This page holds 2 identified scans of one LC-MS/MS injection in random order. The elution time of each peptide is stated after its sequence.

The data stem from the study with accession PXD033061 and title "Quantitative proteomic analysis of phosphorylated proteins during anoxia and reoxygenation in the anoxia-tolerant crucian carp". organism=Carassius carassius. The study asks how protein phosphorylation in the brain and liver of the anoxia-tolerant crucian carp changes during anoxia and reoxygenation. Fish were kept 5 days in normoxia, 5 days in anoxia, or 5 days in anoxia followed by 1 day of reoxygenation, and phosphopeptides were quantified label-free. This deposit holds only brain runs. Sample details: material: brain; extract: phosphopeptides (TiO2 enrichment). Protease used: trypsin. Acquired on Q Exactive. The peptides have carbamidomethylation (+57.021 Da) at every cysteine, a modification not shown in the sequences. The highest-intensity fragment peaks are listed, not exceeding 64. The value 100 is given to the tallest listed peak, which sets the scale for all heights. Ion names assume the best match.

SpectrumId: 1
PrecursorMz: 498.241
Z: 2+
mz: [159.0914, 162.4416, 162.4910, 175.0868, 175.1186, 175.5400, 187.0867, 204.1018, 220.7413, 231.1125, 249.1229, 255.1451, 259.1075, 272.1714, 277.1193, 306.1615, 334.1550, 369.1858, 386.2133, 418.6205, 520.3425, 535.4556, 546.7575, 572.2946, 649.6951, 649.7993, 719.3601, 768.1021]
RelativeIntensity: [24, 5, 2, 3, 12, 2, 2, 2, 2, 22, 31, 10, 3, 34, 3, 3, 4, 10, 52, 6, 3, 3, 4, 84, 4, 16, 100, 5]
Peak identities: 719.3601 -> y5; 572.2946 -> y4; 386.2133 -> y3; 272.1714 -> y2; 249.1229 -> a2; 159.0914 -> imm W; 175.1186 -> y1; 255.1451 -> y2-NH3; 369.1858 -> y3-NH3; 334.1550 -> int FW; 277.1193 -> b2; 306.1615 -> int FW-CO; 259.1075 -> b2-H2O
Proposed sequence: EFFWNPR
Estimated confidence: 99%
Eluted at 91.2 min

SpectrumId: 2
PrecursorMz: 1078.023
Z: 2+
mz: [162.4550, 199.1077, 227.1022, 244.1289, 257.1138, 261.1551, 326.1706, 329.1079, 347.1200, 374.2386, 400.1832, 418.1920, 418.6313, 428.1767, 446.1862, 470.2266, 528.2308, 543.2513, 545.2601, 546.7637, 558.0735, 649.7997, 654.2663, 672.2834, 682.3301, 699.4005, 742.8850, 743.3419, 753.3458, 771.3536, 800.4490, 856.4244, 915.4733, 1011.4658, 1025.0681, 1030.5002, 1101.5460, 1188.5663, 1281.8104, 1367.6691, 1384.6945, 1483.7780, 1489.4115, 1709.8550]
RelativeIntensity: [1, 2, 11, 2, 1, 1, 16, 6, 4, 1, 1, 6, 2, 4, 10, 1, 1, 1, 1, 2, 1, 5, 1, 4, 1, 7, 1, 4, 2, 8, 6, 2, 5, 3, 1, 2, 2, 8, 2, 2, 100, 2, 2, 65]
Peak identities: 1384.6945 -> y13; 1709.8550 -> y16; 326.1706 -> int VPE; 227.1022 -> int PE; 446.1862 -> b5; 1188.5663 -> y11; 771.3536 -> b8; 699.4005 -> y6; 418.1920 -> a5; 329.1079 -> b4-H2O; 800.4490 -> y7; 915.4733 -> y8; 347.1200 -> b4; 672.2834 -> b7; 428.1767 -> b5-H2O; 1483.7780 -> y14; 1030.5002 -> y9; 1367.6691 -> y13-NH3; 199.1077 -> int TP; 753.3458 -> b8-H2O; 244.1289 -> y2-NH3; 1101.5460 -> y10; 374.2386 -> y3; 654.2663 -> b7-H2O; 470.2266 -> int PVSAD; 261.1551 -> y2
Proposed sequence: SDSGVPEVPVSADDTPEVLNK
Estimated confidence: 99%
Eluted at 94.7 min